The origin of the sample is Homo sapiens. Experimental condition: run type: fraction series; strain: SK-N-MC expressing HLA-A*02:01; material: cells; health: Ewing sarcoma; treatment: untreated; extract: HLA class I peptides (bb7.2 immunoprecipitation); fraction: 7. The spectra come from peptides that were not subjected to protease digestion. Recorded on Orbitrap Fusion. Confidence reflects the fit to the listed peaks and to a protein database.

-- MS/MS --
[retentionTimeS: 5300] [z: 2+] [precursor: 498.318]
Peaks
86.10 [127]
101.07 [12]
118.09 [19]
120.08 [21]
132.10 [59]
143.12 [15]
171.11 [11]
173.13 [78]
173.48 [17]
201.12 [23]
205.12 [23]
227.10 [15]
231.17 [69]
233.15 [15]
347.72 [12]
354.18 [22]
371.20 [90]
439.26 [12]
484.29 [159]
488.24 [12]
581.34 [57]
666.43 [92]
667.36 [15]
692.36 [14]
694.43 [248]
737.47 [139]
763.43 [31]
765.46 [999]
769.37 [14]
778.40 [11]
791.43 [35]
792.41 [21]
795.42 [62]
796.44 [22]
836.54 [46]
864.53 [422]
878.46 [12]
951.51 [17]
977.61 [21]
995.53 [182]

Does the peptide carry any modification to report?
No modification to report.

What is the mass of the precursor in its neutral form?
It comes to 994.621 Da, via (m/z − 1.00728) × 2.

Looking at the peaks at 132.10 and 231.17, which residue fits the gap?
The observed gap, 99.07, agrees with the residue mass of valine (V), 99.07.

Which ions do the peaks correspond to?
{"86.10": "imm L/I", "132.10": "y1", "143.12": "int AV-CO", "171.11": "int AV", "231.17": "y2", "347.72": "b6^2+", "354.18": "b3-NH3", "371.20": "b3", "439.26": "int DLPL", "484.29": "b4", "581.34": "b5", "666.43": "a6", "694.43": "b6", "737.47": "a7", "765.46": "b7", "836.54": "a8", "864.53": "b8"}

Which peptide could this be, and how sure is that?
RVDLPLAVL
Match probability: 99%

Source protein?
dCTP pyrophosphatase 1 (DCTPP1, Q9H773), residues 111 to 119.

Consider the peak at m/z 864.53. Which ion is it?
m/z 864.53, ion b8, the first 8 residues (RVDLPLAV), charge 1+.

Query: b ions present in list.
b3, b4, b5, b6, b7 and b8.